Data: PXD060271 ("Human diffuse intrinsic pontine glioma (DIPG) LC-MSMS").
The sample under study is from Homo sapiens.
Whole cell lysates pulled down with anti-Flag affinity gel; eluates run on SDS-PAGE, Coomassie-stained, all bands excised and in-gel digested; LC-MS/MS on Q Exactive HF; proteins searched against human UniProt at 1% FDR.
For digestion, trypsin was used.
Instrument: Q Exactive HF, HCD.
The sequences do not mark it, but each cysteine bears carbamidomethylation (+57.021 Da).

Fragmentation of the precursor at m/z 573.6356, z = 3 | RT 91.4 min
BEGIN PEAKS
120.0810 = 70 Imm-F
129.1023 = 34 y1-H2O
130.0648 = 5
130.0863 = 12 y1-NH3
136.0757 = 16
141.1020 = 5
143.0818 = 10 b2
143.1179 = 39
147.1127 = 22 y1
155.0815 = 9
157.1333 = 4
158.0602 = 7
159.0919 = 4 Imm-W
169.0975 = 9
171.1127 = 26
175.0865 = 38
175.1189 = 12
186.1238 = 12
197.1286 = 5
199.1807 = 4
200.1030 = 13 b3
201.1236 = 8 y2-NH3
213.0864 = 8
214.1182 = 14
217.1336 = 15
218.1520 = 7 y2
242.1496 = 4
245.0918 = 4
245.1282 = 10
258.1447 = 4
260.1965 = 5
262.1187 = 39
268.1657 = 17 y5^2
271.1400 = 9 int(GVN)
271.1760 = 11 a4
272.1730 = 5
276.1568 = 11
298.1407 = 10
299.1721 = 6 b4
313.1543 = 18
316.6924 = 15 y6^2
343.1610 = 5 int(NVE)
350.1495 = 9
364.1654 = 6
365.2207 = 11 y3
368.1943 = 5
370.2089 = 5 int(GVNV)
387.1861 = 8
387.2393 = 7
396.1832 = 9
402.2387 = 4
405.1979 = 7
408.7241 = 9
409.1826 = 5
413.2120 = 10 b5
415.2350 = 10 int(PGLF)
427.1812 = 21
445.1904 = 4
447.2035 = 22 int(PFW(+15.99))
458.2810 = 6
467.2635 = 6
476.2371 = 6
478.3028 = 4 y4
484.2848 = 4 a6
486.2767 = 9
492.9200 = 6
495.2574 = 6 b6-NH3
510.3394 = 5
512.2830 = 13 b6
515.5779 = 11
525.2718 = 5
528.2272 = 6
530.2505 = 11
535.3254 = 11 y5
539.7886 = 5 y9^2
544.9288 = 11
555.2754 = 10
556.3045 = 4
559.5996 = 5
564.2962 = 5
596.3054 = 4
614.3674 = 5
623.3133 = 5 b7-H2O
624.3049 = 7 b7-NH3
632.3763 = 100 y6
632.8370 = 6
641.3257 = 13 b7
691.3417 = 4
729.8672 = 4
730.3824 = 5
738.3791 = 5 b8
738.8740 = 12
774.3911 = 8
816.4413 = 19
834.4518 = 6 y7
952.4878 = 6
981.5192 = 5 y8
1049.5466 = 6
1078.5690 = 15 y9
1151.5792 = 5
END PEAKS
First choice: AAGVNVEPFW(+15.99)PGLFAK, highly likely
Chemical formula: C83H119N19O21; Theoretical neutral mass: 1717.8828 Da; Source protein: Large ribosomal subunit protein P1 (RPLP1, P05386); Neutral mass: 1717.885 Da